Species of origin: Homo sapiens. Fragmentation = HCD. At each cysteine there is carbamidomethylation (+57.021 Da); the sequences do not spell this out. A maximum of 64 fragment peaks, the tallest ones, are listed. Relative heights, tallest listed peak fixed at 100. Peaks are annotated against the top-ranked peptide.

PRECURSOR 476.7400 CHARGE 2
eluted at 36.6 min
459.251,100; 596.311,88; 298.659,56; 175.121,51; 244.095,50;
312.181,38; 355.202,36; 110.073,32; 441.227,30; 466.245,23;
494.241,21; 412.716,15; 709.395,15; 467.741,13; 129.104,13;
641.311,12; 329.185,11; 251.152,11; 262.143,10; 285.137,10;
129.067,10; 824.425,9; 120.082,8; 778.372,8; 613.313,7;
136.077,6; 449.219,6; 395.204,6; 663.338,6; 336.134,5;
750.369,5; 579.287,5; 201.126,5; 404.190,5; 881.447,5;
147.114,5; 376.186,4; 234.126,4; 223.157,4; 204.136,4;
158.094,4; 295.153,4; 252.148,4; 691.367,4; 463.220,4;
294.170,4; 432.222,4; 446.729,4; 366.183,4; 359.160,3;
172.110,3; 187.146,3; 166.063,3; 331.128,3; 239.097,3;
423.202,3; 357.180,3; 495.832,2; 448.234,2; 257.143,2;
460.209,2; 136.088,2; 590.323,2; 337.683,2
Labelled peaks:
* 459.251 = y3
* 596.311 = y4
* 298.659 = y4++
* 175.121 = y1
* 244.095 = b3
* 312.181 = y2
* 355.202 = y5++
* 110.073 = Imm-H
* 441.227 = y7++
* 466.245 = a5
* 494.241 = b5
* 412.716 = y6++
* 709.395 = y5
* 467.741 = precursor-H2O++
* 641.311 = b6
* 329.185 = a4
* 251.152 = internal-LH
* 285.137 = internal-HF
* 129.067 = b2
* 824.425 = y6
* 120.082 = Imm-F
* 778.372 = b7
* 613.313 = a6
* 579.287 = y4-NH3
* 881.447 = y7
* 223.157 = internal-LH-CO
* 158.094 = y1-NH3
* 295.153 = y2-NH3
* 294.170 = y2-H2O
* 432.222 = y7-H2O++
* 366.183 = internal-DLH
* 423.202 = internal-GDLH
* 357.180 = b4
* 257.143 = internal-HF-CO
Best hit: AGDLHFHR [fairly high, 90%]
Modified residues: none; Theoretical neutral mass: 951.4675 Da; Error: -2.2 ppm; Source protein: Sterile alpha motif domain-containing protein 7 (SAMD7, Q7Z3H4); Location: 147-154; Precursor neutral mass: 951.465 Da; Order taken from the database: none